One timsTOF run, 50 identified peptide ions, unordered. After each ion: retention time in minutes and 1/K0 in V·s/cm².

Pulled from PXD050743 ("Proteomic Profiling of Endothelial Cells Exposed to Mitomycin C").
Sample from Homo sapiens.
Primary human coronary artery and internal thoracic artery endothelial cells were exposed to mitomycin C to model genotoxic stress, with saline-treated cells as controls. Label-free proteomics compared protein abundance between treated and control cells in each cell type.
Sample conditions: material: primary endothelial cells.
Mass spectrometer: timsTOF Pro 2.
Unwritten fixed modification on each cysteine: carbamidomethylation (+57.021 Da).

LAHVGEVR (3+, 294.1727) RT 9.1 min; 1/K0 = 0.690
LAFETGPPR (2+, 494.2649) RT 22.4 min; 1/K0 = 0.834
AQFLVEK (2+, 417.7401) RT 19.0 min; 1/K0 = 0.761
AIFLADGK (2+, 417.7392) RT 24.2 min; 1/K0 = 0.766
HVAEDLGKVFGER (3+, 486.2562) RT 26.2 min; 1/K0 = 0.832
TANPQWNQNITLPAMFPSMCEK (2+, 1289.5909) RT 56.6 min; 1/K0 = 1.316
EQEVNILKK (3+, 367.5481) RT 14.4 min; 1/K0 = 0.700
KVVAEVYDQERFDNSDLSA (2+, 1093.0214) RT 28.5 min; 1/K0 = 1.207
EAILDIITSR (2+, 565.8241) RT 49.2 min; 1/K0 = 0.870
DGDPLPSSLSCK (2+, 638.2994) RT 23.5 min; 1/K0 = 0.919
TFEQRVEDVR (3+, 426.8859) RT 14.5 min; 1/K0 = 0.756
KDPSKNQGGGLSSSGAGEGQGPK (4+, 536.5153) RT 7.0 min; 1/K0 = 0.878
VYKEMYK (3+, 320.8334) RT 8.3 min; 1/K0 = 0.697
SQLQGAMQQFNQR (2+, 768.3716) RT 23.8 min; 1/K0 = 1.027
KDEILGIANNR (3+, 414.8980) RT 20.3 min; 1/K0 = 0.741
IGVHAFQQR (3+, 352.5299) RT 14.0 min; 1/K0 = 0.706
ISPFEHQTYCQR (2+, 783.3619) RT 16.6 min; 1/K0 = 1.031
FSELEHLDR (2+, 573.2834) RT 18.7 min; 1/K0 = 0.900
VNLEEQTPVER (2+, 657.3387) RT 17.8 min; 1/K0 = 0.945
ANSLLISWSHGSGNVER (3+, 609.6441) RT 34.2 min; 1/K0 = 0.840
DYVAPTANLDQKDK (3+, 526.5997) RT 16.6 min; 1/K0 = 0.863
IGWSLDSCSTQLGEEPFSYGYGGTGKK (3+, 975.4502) RT 49.3 min; 1/K0 = 1.010
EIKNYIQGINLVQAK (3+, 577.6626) RT 39.4 min; 1/K0 = 0.856
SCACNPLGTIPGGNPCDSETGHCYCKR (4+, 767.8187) RT 24.0 min; 1/K0 = 0.945
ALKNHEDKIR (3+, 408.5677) RT 5.6 min; 1/K0 = 0.750
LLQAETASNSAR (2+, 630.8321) RT 11.6 min; 1/K0 = 0.926
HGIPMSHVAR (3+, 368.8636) RT 9.5 min; 1/K0 = 0.758
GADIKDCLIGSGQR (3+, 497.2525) RT 20.6 min; 1/K0 = 0.746
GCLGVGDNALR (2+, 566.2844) RT 20.6 min; 1/K0 = 0.894
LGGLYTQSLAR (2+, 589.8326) RT 26.8 min; 1/K0 = 0.896
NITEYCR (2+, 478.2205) RT 10.5 min; 1/K0 = 0.820
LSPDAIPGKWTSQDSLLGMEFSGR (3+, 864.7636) RT 53.4 min; 1/K0 = 0.950
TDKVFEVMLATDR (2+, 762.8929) RT 38.7 min; 1/K0 = 1.028
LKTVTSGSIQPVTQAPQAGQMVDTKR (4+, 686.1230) RT 25.6 min; 1/K0 = 0.944
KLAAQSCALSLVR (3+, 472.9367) RT 26.8 min; 1/K0 = 0.782
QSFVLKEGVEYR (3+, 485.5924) RT 24.6 min; 1/K0 = 0.817
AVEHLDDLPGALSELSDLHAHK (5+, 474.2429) RT 47.1 min; 1/K0 = 0.805
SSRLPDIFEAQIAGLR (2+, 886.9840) RT 52.5 min; 1/K0 = 1.107
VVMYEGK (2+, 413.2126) RT 11.5 min; 1/K0 = 0.767
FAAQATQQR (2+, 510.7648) RT 8.0 min; 1/K0 = 0.828
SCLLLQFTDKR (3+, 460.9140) RT 37.2 min; 1/K0 = 0.778
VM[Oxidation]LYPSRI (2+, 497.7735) RT 29.5 min; 1/K0 = 0.854
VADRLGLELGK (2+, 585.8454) RT 25.6 min; 1/K0 = 0.932
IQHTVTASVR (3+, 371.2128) RT 9.1 min; 1/K0 = 0.753
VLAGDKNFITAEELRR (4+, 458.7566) RT 27.6 min; 1/K0 = 0.786
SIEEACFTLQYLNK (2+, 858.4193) RT 45.7 min; 1/K0 = 1.072
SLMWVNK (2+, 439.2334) RT 27.2 min; 1/K0 = 0.768
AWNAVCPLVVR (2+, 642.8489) RT 40.9 min; 1/K0 = 0.950
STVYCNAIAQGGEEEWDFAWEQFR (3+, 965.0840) RT 59.0 min; 1/K0 = 0.986
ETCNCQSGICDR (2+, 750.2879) RT 7.8 min; 1/K0 = 0.991